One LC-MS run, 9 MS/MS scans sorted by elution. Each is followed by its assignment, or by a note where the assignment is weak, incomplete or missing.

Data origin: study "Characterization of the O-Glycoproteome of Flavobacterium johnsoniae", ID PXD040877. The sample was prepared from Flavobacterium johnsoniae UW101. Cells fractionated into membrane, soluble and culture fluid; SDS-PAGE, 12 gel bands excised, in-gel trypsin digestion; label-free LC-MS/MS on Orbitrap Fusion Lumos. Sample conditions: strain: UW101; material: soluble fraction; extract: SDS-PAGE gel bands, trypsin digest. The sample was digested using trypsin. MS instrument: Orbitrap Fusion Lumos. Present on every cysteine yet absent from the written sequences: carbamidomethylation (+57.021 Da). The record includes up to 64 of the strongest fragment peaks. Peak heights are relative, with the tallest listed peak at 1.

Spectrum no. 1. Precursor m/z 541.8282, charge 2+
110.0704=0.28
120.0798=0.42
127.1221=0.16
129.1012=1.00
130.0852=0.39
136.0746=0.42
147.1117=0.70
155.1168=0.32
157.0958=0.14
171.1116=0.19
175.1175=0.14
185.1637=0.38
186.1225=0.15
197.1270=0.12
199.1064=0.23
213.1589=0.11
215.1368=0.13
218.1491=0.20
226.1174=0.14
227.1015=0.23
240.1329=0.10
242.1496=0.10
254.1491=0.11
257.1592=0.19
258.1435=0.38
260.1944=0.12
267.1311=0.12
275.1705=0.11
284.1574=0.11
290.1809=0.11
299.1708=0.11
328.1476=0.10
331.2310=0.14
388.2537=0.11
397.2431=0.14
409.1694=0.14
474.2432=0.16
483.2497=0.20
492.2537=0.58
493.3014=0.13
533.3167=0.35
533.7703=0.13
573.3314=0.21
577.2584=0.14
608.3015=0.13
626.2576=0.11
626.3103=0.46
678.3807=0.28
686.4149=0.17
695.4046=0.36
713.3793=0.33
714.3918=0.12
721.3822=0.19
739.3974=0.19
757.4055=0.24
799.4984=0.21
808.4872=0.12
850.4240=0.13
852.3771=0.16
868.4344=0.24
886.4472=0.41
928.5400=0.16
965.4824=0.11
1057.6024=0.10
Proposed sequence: [+26.0157]-KEIIGQLQK
Estimated probability: 0.90
Monoisotopic mass: 1081.6495 Da | Matched intensity: 41% | Backbone bonds with an ion: 7 of 8
Fragment assignments: {"127.1221": "a1", "129.1012": "y1-H2O", "130.0852": "y1-NH3", "147.1117": "y1", "155.1168": "b1", "257.1592": "y2-H2O", "258.1435": "y2-NH3", "267.1311": "b2-NH3", "275.1705": "y2", "284.1574": "b2", "299.1708": "int(IGQ)", "388.2537": "y3", "397.2431": "b3", "493.3014": "b4-NH3", "533.3167": "p-NH3++", "573.3314": "y5", "678.3807": "b6-NH3", "686.4149": "y6", "695.4046": "b6", "799.4984": "y7", "808.4872": "b7", "928.5400": "y8"}

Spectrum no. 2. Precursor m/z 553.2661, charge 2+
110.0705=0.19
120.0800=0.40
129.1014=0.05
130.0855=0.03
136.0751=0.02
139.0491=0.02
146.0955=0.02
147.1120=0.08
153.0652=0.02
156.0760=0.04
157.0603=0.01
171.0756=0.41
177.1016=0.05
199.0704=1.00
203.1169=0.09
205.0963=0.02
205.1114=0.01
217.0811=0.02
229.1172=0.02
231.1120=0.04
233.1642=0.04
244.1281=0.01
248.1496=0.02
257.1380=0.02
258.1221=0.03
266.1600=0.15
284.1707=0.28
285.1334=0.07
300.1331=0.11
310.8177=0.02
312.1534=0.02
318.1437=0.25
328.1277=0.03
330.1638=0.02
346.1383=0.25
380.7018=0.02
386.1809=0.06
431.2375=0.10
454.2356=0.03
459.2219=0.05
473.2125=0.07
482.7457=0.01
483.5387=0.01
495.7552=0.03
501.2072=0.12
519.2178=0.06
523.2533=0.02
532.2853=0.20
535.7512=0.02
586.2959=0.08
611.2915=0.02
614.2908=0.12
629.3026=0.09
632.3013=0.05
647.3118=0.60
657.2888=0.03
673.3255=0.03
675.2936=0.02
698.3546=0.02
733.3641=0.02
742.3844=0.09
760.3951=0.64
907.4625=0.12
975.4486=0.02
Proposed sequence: [+26.0157]-DGFIDTFHK
Estimated probability: 0.85
Monoisotopic mass: 1104.5240 Da | Matched intensity: 84% | Backbone bonds with an ion: 8 of 8
Fragment assignments: {"110.0705": "Imm-H", "120.0800": "Imm-F", "129.1014": "y1-H2O", "130.0855": "y1-NH3", "147.1120": "y1", "171.0756": "a2", "177.1016": "int(GF-CO)", "199.0704": "b2", "205.0963": "int(GF)", "217.0811": "int(DT)", "229.1172": "int(ID)", "257.1380": "int(FH-CO)", "266.1600": "y2-H2O", "284.1707": "y2", "285.1334": "int(FH)", "312.1534": "int(IDT-H2O)", "318.1437": "a3", "328.1277": "b3-H2O", "330.1638": "int(IDT)", "346.1383": "b3", "380.7018": "y6++", "386.1809": "int(TFH)", "431.2375": "y3", "454.2356": "y7++", "459.2219": "b4", "482.7457": "y8++", "501.2072": "int(DTFH)", "532.2853": "y4", "629.3026": "y5-H2O", "647.3118": "y5", "657.2888": "b6-H2O", "675.2936": "b6", "742.3844": "y6-H2O", "760.3951": "y6", "907.4625": "y7"}

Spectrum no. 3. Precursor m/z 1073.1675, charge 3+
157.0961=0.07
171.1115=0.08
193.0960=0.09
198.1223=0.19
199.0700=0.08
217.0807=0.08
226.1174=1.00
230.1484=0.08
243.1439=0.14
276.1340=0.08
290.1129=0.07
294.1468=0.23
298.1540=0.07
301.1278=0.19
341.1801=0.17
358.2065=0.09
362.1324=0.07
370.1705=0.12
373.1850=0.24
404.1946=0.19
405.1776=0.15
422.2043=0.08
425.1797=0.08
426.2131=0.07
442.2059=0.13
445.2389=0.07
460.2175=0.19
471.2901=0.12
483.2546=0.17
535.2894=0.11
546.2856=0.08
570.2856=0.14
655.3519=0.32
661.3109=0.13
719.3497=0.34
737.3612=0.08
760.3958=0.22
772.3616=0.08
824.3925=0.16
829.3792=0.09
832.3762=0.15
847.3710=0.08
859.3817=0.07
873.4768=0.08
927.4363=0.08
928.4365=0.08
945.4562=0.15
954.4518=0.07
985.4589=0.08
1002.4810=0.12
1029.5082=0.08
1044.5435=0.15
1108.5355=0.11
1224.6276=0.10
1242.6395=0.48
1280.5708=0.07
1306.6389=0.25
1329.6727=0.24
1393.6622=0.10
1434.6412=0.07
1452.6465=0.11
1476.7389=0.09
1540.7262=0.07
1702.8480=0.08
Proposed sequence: TTNKTDGNLGYDTAPQFSPTGNLSW[+15.9949]LQM[+15.9949]K
Estimated probability: 0.90
Formula: C139H213N37O49S | Monoisotopic mass: 3216.5034 Da | Matched intensity: 56% | Backbone bonds with an ion: 17 of 28
Fragment assignments: {"230.1484": "y2-CH4SO", "276.1340": "y2-H2O", "294.1468": "y2", "358.2065": "y3-CH4SO", "370.1705": "int(PTGN)", "373.1850": "int(PQF)", "404.1946": "y3-H2O", "405.1776": "y3-NH3", "422.2043": "y3", "445.2389": "b4", "460.2175": "int(PQFS)", "471.2901": "y4-CH4SO", "483.2546": "int(PTGNL)", "535.2894": "y4", "546.2856": "b5", "570.2856": "int(PTGNLS)", "661.3109": "b6", "737.3612": "y5", "760.3958": "y6-CH4SO", "824.3925": "y6", "832.3762": "b8", "873.4768": "y7-CH4SO", "928.4365": "b9-NH3", "945.4562": "b9", "985.4589": "b10-NH3", "1002.4810": "b10", "1044.5435": "y9-CH4SO", "1108.5355": "y9", "1242.6395": "y11-CH4SO", "1280.5708": "b12", "1306.6389": "y11", "1329.6727": "y12-CH4SO", "1393.6622": "y12", "1434.6412": "b14-H2O", "1452.6465": "b14", "1476.7389": "y13-CH4SO", "1540.7262": "y13"}

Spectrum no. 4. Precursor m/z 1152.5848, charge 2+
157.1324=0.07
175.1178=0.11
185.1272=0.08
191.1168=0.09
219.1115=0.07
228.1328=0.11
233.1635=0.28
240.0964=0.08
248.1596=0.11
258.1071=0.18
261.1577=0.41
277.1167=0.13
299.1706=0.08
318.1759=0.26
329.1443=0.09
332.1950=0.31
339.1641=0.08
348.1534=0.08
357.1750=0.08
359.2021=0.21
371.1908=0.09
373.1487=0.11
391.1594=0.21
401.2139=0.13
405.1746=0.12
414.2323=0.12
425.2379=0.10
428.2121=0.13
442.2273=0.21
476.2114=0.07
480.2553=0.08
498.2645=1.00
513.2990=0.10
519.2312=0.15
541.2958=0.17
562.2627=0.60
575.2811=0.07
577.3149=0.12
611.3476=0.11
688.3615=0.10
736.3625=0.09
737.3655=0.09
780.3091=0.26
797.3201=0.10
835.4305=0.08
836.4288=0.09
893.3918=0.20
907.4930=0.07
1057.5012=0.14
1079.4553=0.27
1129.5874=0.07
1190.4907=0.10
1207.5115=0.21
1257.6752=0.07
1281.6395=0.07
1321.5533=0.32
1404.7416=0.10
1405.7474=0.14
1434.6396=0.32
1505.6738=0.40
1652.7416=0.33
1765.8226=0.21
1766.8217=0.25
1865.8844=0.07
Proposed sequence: FLAFEQVFKN[+0.9840]SLTTLPM[+15.9949]GGGK picked at isotope +2
Estimated probability: 0.45
Fragment assignments: {"233.1635": "a2", "261.1577": "b2", "318.1759": "y4", "332.1950": "b3", "401.2139": "y5-CH4SO", "498.2645": "y6-CH4SO", "562.2627": "y6", "611.3476": "y7-CH4SO", "736.3625": "b6", "737.3655": "b6 M+1", "835.4305": "b7", "836.4288": "b7 M+1"}

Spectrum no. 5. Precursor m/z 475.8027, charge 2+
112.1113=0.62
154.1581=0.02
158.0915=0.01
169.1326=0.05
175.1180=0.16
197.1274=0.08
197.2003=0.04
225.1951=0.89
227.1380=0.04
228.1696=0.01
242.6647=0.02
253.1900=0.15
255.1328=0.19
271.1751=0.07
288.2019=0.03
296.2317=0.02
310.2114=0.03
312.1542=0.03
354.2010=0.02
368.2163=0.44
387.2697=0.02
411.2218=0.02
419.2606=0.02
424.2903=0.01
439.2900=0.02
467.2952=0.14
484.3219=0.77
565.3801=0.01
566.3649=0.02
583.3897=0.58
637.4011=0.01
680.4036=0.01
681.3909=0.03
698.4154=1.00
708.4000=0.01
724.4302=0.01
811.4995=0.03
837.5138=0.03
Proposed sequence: [+26.0157]-LLDVPVIR
Estimated probability: 0.85
Monoisotopic mass: 949.5961 Da | Matched intensity: 89% | Backbone bonds with an ion: 7 of 7
Fragment assignments: {"112.1113": "a1", "158.0915": "y1-NH3", "169.1326": "int(VP-CO)", "175.1180": "y1", "197.1274": "int(VP)", "225.1951": "a2", "242.6647": "y4++", "253.1900": "b2", "271.1751": "y2-NH3", "288.2019": "y2", "310.2114": "int(PVI)", "312.1542": "int(DVP)", "368.2163": "b3", "387.2697": "y3", "411.2218": "int(DVPV)", "484.3219": "y4", "566.3649": "y5-NH3", "583.3897": "y5", "680.4036": "y6-H2O", "681.3909": "y6-NH3", "698.4154": "y6", "811.4995": "y7"}

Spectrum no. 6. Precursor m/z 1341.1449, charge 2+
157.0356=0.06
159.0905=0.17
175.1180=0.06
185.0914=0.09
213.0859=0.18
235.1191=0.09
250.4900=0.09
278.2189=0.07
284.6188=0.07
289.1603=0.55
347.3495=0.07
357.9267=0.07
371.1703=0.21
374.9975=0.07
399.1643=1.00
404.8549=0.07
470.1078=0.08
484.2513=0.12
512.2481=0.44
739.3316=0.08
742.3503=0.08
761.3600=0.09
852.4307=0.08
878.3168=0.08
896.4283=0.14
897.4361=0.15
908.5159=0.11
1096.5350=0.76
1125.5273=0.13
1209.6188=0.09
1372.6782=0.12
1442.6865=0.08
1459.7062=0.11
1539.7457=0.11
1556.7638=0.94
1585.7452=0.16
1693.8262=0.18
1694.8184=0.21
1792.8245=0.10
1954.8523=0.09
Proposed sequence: [+26.0157]-EGWIFTLDHPSYIPFLTYADNR
Estimated probability: 0.90
Monoisotopic mass: 2680.2962 Da | Matched intensity: 80% | Backbone bonds with an ion: 12 of 21
Fragment assignments: {"159.0905": "Imm-W", "175.1180": "y1", "185.0914": "a2", "213.0859": "b2", "235.1191": "int(HP)", "289.1603": "y2", "371.1703": "a3", "399.1643": "b3", "484.2513": "a4", "512.2481": "b4", "739.3316": "y6", "742.3503": "b6-H2O", "1096.5350": "y9", "1125.5273": "b9", "1209.6188": "y10", "1372.6782": "y11", "1442.6865": "y12-NH3", "1459.7062": "y12", "1539.7457": "y13-NH3", "1556.7638": "y13", "1585.7452": "b13", "1693.8262": "y14", "1694.8184": "y14 M+1"}

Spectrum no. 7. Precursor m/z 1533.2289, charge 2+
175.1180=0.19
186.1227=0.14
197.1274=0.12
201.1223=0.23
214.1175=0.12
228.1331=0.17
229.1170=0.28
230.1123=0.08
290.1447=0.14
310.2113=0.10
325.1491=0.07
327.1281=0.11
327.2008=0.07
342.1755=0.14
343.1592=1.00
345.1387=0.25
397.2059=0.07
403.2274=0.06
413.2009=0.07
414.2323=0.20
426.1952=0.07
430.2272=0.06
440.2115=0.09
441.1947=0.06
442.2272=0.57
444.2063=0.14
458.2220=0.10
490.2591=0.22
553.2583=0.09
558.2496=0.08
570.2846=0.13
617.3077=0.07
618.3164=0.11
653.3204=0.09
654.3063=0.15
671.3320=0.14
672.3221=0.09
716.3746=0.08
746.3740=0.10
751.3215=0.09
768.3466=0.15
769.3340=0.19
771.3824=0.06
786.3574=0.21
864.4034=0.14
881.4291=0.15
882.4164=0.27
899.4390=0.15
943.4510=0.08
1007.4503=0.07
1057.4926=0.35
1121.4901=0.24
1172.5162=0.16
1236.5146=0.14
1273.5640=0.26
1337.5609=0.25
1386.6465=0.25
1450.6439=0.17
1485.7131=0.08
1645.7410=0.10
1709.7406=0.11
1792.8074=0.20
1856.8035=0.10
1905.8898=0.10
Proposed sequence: DLNVQTDIPVIFCVLTDNNM[+15.9949]QQSIDR picked at isotope +1
Estimated probability: 0.99
Formula: C129H210N36O46S2 | Monoisotopic mass: 3063.4641 Da | Matched intensity: 91% | Backbone bonds with an ion: 20 of 25
Fragment assignments: {"175.1180": "y1", "186.1227": "int(NV-CO)", "197.1274": "int(PV)", "201.1223": "a2", "214.1175": "int(NV)", "228.1331": "int(LN)", "229.1170": "b2", "230.1123": "int(QT)", "290.1447": "y2", "310.2113": "int(IPV)", "325.1491": "b3-H2O", "327.1281": "int(QTD-H2O)", "327.2008": "int(LNV)", "342.1755": "int(NVQ)", "343.1592": "b3", "345.1387": "int(QTD)", "403.2274": "y3", "414.2323": "a4", "442.2272": "b4", "444.2063": "int(VQTD)", "458.2220": "int(QTDI)", "490.2591": "y4", "553.2583": "b5-NH3", "570.2846": "b5", "617.3077": "int(PVIFC)", "618.3164": "y5", "653.3204": "b6-H2O", "654.3063": "b6-NH3", "671.3320": "b6", "716.3746": "int(PVIFCV)", "746.3740": "y6", "768.3466": "b7-H2O", "769.3340": "b7-NH3", "786.3574": "b7", "881.4291": "b8-H2O", "882.4164": "b8-NH3", "899.4390": "b8", "943.4510": "y8-CH4SO", "1007.4503": "y8", "1057.4926": "y9-CH4SO", "1121.4901": "y9", "1172.5162": "y10-CH4SO", "1236.5146": "y10", "1273.5640": "y11-CH4SO", "1337.5609": "y11", "1386.6465": "y12-CH4SO", "1450.6439": "y12", "1485.7131": "y13-CH4SO", "1645.7410": "y14-CH4SO", "1709.7406": "y14", "1792.8074": "y15-CH4SO", "1856.8035": "y15", "1905.8898": "y16-CH4SO"}

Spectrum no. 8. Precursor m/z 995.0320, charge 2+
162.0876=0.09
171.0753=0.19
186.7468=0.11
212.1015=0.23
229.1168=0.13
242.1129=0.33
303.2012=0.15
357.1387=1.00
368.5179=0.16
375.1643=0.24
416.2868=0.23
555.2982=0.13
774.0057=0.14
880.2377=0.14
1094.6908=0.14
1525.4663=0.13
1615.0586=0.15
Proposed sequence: [+26.0157]-SGADFPNYIQDLIILGVK
Estimated probability: 0.40
Fragment assignments: {"171.0753": "b2", "212.1015": "int(PN)", "229.1168": "int(DL)", "242.1129": "b3", "303.2012": "y3", "357.1387": "b4", "375.1643": "int(PNY)", "416.2868": "y4"}

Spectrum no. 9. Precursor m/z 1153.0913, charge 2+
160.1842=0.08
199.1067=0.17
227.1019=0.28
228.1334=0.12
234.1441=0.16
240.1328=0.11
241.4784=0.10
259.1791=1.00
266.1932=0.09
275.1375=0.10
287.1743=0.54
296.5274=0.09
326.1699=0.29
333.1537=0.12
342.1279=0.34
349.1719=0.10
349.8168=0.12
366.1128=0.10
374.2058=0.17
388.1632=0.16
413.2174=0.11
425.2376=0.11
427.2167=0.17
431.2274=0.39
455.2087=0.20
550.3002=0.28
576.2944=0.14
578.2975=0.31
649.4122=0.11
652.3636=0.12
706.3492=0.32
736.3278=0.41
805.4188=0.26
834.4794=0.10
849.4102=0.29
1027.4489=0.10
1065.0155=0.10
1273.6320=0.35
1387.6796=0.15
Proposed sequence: [+26.0157]-FISGFQVLNPDLVICNLDSK
Estimated probability: 0.90
Monoisotopic mass: 2304.1824 Da | Matched intensity: 70% | Backbone bonds with an ion: 13 of 19
Fragment assignments: {"228.1334": "int(QV)", "234.1441": "y2", "259.1791": "a2", "287.1743": "b2", "326.1699": "int(PDL)", "333.1537": "int(GFQ)", "349.1719": "y3", "374.2058": "b3", "388.1632": "int(ICN)", "413.2174": "b4-H2O", "425.2376": "int(PDLV)", "431.2274": "b4", "550.3002": "a5", "576.2944": "y5", "578.2975": "b5", "706.3492": "b6", "736.3278": "y6", "805.4188": "b7", "849.4102": "y7", "1273.6320": "y11", "1387.6796": "y12"}